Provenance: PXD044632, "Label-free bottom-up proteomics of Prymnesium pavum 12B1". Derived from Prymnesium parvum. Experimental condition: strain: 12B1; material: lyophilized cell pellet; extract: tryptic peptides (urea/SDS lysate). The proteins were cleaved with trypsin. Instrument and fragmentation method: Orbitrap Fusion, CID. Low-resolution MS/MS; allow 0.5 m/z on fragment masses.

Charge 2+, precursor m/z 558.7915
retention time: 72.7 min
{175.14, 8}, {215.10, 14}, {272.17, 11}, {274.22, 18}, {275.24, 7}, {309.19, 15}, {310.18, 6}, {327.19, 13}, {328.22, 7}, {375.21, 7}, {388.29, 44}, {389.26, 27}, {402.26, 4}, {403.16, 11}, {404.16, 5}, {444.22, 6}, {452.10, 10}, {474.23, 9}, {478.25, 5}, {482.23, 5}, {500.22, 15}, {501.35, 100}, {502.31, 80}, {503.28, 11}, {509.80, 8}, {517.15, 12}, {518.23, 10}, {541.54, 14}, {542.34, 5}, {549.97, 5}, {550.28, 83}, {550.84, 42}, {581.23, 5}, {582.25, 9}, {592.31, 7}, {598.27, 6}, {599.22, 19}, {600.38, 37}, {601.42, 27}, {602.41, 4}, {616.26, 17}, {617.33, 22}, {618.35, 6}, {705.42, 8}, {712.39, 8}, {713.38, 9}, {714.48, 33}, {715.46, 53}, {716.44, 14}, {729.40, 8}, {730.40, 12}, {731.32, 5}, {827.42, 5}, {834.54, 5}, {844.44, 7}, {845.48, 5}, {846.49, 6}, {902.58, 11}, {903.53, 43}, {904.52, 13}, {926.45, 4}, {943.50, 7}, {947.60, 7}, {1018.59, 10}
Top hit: VDGMNVLNVR
How sure: near certain, 99%
Calculated mass: 1115.5757 Da; Share of listed intensity explained: 44%; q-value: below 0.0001; Protein: pyruvate dehydrogenase (acetyl-transferring) (AB1Y20_023430, A0AB34JG81); Protein positions: 274-283; Measured neutral mass: 1115.568 Da
Assigned peaks: 175.14 y1; 215.10 b2; 272.17 b3; 274.22 y2; 375.21 a4; 388.29 y3; 403.16 b4; 500.22 b5-NH3; 501.35 y4; 517.15 b5; 550.28 prec-H2O^2+; 598.27 b6-H2O; 599.22 b6-NH3; 600.38 y5; 616.26 b6; 712.39 b7-NH3; 714.48 y6; 729.40 b7; 902.58 y8